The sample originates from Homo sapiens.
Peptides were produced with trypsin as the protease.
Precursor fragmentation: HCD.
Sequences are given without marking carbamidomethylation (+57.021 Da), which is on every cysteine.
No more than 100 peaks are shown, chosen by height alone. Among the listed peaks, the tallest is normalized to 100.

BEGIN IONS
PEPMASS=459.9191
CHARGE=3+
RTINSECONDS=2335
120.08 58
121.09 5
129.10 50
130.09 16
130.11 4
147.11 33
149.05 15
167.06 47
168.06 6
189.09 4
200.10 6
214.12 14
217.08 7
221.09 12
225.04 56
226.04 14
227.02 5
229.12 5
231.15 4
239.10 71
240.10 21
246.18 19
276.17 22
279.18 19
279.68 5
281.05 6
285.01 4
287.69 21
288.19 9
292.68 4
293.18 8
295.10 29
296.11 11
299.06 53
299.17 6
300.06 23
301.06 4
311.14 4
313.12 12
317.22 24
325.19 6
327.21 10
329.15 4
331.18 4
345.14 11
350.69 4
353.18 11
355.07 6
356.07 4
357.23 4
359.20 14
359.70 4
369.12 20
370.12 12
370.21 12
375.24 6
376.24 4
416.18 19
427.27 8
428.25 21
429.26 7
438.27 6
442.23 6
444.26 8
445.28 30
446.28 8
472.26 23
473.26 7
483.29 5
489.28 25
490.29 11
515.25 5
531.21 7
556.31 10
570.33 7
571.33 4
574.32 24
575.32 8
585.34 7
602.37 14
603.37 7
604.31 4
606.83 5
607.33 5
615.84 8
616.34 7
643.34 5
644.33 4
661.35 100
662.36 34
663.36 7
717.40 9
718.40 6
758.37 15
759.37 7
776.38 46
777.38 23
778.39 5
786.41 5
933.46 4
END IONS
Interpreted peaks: y1+ 147.11, y2+ 246.18, y3+ 317.22, y4+ 445.28, y5+ 574.32, y6+ 661.35, y6++ 331.18, y7+ 776.38, y11++ 615.84, b2+ 276.17, b3+ 375.24, b4+ 489.28, b5+ 602.37, b6+ 717.40, b6++ 359.20, b8+ 933.46, y1-H2O+ 129.10, y1-NH3+ 130.09, y4-H2O+ 427.27, y4-NH3+ 428.25, y5-H2O+ 556.31, y6-H2O+ 643.34, y6-NH3+ 644.33, y7-H2O+ 758.37, y11-H2O++ 606.83, b3-H2O+ 357.23, b4-NH3+ 472.26, b5-NH3+ 585.34, b5-H2O++ 292.68, b5-NH3++ 293.18, b6-NH3++ 350.69, b7-H2O+ 786.41, internal SE-CO 189.09, internal QA 200.10, internal VN 214.12, internal SE 217.08, internal LD 229.12, internal QAV 299.17, internal EQA-H2O 311.14, internal VNL 327.21, internal EQA 329.15, internal SEQ 345.14, internal SEQA 416.18, internal VNLD 442.23, imm. F 120.08, imm. F isotope 121.09, y1-H2O+ isotope 130.11, b6++ isotope 359.70, y4-NH3+ isotope 429.26, y4+ isotope 446.28, b4-NH3+ isotope 473.26, b4+ isotope 490.29, y5+ isotope 575.32, b5+ isotope 603.37, y11-H2O++ isotope 607.33, y11++ isotope 616.34, y6+ isotope 662.36, y6+ 2nd isotope 663.36, y7-H2O+ isotope 759.37, y7+ isotope 777.38, y7+ 2nd isotope 778.39
Best hit: FKVNLDSEQAVK
Match confidence: near certain
Not ruled out: none close
Monoisotopic mass: 1376.7300 Da
Error: +4.0 ppm
Bond coverage: 11 of 11
Protein: DNA polymerase delta subunit 3 (POLD3, Q15054)
Residues the ladder does not order: none